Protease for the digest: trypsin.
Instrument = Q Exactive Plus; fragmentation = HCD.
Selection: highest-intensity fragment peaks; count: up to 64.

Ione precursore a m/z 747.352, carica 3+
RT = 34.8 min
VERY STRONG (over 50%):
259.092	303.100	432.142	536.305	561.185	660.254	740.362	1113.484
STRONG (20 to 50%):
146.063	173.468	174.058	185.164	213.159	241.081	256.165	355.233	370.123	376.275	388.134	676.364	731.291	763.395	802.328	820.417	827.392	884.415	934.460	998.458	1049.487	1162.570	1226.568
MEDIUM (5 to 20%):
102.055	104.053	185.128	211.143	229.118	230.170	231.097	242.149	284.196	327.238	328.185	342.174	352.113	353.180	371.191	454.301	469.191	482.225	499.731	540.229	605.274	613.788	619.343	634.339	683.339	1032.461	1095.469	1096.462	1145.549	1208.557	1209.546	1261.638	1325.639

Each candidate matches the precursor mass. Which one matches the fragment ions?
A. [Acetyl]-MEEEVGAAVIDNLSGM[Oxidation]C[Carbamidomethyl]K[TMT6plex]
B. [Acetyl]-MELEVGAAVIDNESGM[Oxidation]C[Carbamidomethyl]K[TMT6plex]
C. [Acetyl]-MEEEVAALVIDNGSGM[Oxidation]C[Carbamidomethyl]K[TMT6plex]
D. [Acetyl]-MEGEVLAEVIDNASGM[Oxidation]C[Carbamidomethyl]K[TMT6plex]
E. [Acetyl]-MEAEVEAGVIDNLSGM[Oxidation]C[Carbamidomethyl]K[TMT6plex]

C ([Acetyl]-MEEEVAALVIDNGSGM[Oxidation]C[Carbamidomethyl]K[TMT6plex]). Count the b and y ions that match: 11 for A, 8 for B, 20 for C, 8 for D and 10 for E.

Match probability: 99%
Peak assignments: 102.055 [E immonium], 104.053 [M immonium], 146.063 [a1], 174.058 [b1], 185.128 [int. AL], 185.164 [int. LV-CO], 213.159 [int. LV], 229.118 [int. EV], 230.170 [whole tag], 231.097 [int. EE-CO], 241.081 [int. EE-H2O], 242.149 [int. VAA], 256.165 [int. AAL], 259.092 [int. EE], 284.196 [int. ALV], 303.100 [b2], 328.185 [int. VID], 342.174 [y3 2+], 355.233 [int. VAAL], 370.123 [int. EEE-H2O], 371.191 [int. EVAA], 376.275 [y1], 388.134 [int. EEE], 432.142 [b3], 499.731 [y7 2+], 536.305 [y2], 561.185 [b4], 605.274 [y9-NH3 2+], 613.788 [y9 2+], 619.343 [y3-CH4SO], 660.254 [b5], 676.364 [y4-CH4SO], 683.339 [y3], 731.291 [b6], 740.362 [y4], 763.395 [y5-CH4SO], 802.328 [b7], 820.417 [y6-CH4SO], 827.392 [y5], 884.415 [y6], 934.460 [y7-CH4SO], 998.458 [y7], 1049.487 [y8-CH4SO], 1095.469 [y8-H2O], 1096.462 [y8-NH3], 1113.484 [y8], 1162.570 [y9-CH4SO], 1208.557 [y9-H2O], 1209.546 [y9-NH3], 1226.568 [y9], 1261.638 [y10-CH4SO], 1325.639 [y10]